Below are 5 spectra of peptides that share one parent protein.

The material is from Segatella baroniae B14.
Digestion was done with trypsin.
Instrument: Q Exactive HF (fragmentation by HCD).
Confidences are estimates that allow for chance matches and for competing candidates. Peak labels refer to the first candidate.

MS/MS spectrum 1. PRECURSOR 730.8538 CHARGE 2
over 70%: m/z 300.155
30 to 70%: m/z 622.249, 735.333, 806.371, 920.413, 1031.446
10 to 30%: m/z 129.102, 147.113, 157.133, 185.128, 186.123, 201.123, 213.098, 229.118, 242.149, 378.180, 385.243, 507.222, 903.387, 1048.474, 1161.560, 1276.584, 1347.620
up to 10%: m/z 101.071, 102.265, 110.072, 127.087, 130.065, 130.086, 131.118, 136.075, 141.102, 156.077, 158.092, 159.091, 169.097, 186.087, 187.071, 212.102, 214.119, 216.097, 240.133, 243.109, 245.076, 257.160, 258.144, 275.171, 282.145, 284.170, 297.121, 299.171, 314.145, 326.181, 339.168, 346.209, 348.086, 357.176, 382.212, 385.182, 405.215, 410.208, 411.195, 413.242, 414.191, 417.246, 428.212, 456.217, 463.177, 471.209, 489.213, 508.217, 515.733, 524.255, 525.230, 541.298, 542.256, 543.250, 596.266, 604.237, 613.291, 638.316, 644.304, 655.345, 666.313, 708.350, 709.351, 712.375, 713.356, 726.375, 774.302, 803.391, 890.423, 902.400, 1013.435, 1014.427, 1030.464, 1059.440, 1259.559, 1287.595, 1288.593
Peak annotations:
300.155	b3
920.413	y8
622.249	y5
735.333	y6
1031.446	y9-NH3
806.371	y7
185.128	b2
157.133	a2
507.222	y4
1048.474	y9
1276.584	y11
201.123	internal DL-CO
378.180	y3
385.243	a4
1161.560	y10
242.149	internal LQ
229.118	internal DL
1347.620	y12
129.102	y1-H2O
147.113	y1
903.387	y8-NH3
275.171	y2
258.144	y2-NH3
299.171	internal NAL
428.212	internal ADLQ
413.242	b4
1030.464	y9-H2O
489.213	y4-H2O
357.176	internal DLQ
101.071	immonium Q
130.086	y1-NH3
314.145	internal QNA
243.109	internal QN
257.160	y2-H2O
186.087	internal NA
515.733	y9-H2O²⁺
726.375	b7
1259.559	y11-NH3
541.298	b5
638.316	b6-NH3
709.351	b7-NH3
655.345	b6
187.071	internal AD
245.076	internal DE
902.400	y8-H2O
158.092	internal NA-CO
604.237	y5-H2O
282.145	b3-H2O
348.086	internal DEC
Peptide: IADLQNALDECQK
Estimated probability: 99%

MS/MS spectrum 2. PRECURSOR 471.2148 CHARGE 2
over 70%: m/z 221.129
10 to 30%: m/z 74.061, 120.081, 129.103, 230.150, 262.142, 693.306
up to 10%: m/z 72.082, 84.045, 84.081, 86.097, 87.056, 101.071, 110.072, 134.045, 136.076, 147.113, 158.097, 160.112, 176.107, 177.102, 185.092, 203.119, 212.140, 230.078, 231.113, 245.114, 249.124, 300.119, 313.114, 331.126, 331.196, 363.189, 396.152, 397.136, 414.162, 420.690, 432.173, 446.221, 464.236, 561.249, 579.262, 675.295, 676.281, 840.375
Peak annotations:
221.129	a2
120.081	immonium F
693.306	y6
74.061	a1
262.142	y2
230.150	internal TK
249.124	b2
363.189	y3
84.081	immonium K-NH3
464.236	y4
579.262	y5
230.078	internal ND
676.281	y6-NH3
87.056	immonium N
313.114	internal NDT-H2O
134.045	y1
840.375	y7
331.126	internal NDT
675.295	y6-H2O
212.140	internal TK-H2O
561.249	y5-H2O
432.173	internal NDTT
231.113	b2-H2O
245.114	y2-NH3
331.196	internal TTK
420.690	y7²⁺
446.221	y4-H2O
Peptide: TFNDTTKD
Estimated probability: 99%

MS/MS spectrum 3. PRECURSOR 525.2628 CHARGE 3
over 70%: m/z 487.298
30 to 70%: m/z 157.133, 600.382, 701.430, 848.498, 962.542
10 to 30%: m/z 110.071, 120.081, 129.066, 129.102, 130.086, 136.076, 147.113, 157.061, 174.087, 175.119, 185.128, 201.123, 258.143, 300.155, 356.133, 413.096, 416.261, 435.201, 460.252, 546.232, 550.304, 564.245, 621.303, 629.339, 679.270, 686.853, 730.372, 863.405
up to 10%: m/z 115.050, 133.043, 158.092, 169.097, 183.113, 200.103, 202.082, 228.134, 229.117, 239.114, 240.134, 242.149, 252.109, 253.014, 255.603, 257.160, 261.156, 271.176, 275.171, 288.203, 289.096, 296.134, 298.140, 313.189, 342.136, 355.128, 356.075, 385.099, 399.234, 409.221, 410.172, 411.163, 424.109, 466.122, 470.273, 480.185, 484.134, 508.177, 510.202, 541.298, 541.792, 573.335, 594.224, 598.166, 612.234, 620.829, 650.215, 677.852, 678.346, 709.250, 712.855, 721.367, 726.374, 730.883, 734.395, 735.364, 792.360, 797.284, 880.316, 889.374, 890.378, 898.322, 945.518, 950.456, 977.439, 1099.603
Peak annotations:
487.298	y4
600.382	y5
701.430	y6
962.542	y8
848.498	y7
157.133	internal IA-CO
110.071	immonium H
416.261	y3
120.081	immonium F
550.304	y9²⁺
175.119	y1
686.853	y12²⁺
174.087	a2
185.128	internal IA
629.339	y11²⁺
730.372	y13²⁺
288.203	y2
252.109	internal HN
202.082	b2
271.176	y2-NH3
721.367	y13-H2O²⁺
620.829	y11-NH3²⁺
242.149	internal QL
239.114	internal TH
200.103	internal AQ
158.092	y1-NH3
355.128	b7-NH3²⁺
399.234	y3-NH3
296.134	internal GTH
541.792	y9-NH3²⁺
411.163	internal N[Deamidated]GTH
470.273	y4-NH3
313.189	internal IAQ
612.234	b6
677.852	y12-H2O²⁺
541.298	y9-H2O²⁺
709.250	b7-NH3
1099.603	y9
945.518	y8-NH3
594.224	b6-H2O
Peptide: NSN[Deamidated]GTHNFTIAQLR
Estimated probability: 99%

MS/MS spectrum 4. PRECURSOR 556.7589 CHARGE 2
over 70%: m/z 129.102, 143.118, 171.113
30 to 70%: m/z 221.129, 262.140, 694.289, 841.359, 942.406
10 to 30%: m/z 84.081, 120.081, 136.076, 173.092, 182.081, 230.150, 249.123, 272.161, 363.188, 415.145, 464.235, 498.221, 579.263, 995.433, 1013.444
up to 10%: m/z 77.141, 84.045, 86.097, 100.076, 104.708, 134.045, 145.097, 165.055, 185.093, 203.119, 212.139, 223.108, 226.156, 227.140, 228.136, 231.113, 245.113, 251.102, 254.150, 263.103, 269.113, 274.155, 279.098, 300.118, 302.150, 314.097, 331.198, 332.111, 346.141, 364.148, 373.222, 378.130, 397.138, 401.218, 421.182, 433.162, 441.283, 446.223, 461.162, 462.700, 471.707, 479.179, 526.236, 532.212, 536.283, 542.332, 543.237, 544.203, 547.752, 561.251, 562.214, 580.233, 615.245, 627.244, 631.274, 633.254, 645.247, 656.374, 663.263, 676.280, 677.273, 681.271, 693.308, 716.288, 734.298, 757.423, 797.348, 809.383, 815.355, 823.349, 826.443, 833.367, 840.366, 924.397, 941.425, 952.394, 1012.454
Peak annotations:
143.118	a2
171.113	b2
942.406	y8
694.289	y6
221.129	internal TF-CO
841.359	y7
262.140	y2
579.263	y5
1013.444	y9
498.221	y9-H2O²⁺
464.235	y4
230.150	internal TK
363.188	y3
84.081	immonium K-NH3
120.081	immonium F
272.161	b3
249.123	internal TF
995.433	y9-H2O
173.092	internal AT
254.150	b3-H2O
231.113	internal TF-H2O
479.179	internal TFN[Deamidated]D
547.752	p-H2O²⁺
924.397	y8-H2O
421.182	y7²⁺
676.280	y6-H2O
364.148	internal TFN[Deamidated]
462.700	y8-H2O²⁺
378.130	internal FN[Deamidated]D
561.251	y5-H2O
314.097	internal N[Deamidated]DT-H2O
332.111	internal N[Deamidated]DT
145.097	internal AT-CO
245.113	y2-NH3
823.349	y7-H2O
212.139	internal TK-H2O
263.103	internal FN[Deamidated]
134.045	y1
446.223	y4-H2O
331.198	internal TTK
471.707	y8²⁺
346.141	internal TFN[Deamidated]-H2O
833.367	b8-H2O
401.218	b4-H2O
631.274	b6-H2O
Peptide: VATFN[Deamidated]DTTKD
Estimated probability: 99%

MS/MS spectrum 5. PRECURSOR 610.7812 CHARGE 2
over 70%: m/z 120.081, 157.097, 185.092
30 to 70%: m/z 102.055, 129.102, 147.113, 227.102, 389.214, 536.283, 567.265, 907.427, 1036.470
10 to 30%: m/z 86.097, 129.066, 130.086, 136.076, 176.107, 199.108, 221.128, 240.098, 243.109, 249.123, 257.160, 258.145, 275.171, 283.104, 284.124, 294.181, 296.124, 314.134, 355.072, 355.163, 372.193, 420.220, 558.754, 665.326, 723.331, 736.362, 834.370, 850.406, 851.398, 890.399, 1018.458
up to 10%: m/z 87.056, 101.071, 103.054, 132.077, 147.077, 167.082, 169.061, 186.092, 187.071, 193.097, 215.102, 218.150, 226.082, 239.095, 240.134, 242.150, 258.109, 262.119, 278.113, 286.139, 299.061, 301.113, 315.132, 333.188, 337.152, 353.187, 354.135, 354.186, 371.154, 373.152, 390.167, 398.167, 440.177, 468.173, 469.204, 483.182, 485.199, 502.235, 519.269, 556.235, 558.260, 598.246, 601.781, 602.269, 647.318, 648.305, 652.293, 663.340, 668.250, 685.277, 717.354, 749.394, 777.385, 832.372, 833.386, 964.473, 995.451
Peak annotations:
157.097	a2
120.081	immonium F
185.092	b2
907.427	y8
567.265	y10²⁺
536.283	y4
129.102	y1-H2O
389.214	y3
1036.470	y9
227.102	internal PE
102.055	immonium E
147.113	y1
199.108	internal PE-CO
258.145	y2-NH3
736.362	y6
665.326	y5
314.134	b3
296.124	b3-H2O
130.086	y1-NH3
275.171	y2
850.406	y7
284.124	internal PEG
283.104	internal EGN-H2O
558.754	y10-NH3²⁺
1018.458	y9-H2O
257.160	y2-H2O
890.399	y8-NH3
243.109	internal NQ
833.386	y7-NH3
101.071	immonium Q
485.199	b5
167.082	b2-H2O
398.167	internal PEGN
468.173	b5-NH3
262.119	internal FN
371.154	b4
556.235	b6
685.277	b7
558.260	y10-H2O²⁺
647.318	y5-H2O
187.071	internal EG
315.132	internal NAE
87.056	immonium N
602.269	p-NH3²⁺
169.061	internal EG-H2O
286.139	a3
601.781	p-H2O²⁺
598.246	internal PEGNAE
648.305	y5-NH3
668.250	b7-NH3
469.204	internal PEGNA
301.113	internal EGN
Peptide: SPEGNAEFNQK
Estimated probability: 99%

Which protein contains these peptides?
Putative immunoreactive 43 kDa antigen PG32 (PBR_2501, D8DZE1).

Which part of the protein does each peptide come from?
NSNGTHNFTIAQLR (203-216), IADLQNALDECQK (249-261), SPEGNAEFNQK (315-325), VATFNDTTKD (369-378), TFNDTTKD (371-378).

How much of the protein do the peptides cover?
48/378 residues (13%).